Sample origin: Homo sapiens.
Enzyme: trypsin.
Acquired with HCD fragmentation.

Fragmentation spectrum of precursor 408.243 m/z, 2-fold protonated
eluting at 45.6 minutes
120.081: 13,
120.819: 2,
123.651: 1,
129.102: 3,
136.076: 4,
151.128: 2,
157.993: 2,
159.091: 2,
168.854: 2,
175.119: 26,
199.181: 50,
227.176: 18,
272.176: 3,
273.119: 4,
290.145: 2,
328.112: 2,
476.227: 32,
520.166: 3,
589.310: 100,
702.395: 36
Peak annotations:
mz,ion
175.119,y1
290.145,y2
476.227,y3
589.310,y4
702.395,y5
227.176,b2
273.119,y2-17
199.181,a2
159.091,immonium W
Peptide: ILLWDR, 85% or LLLWDR, 10%
These differ only by I and L, which have the same mass.
Chemical formula: C39H62N10O9 | Bonds covered: 5 of 5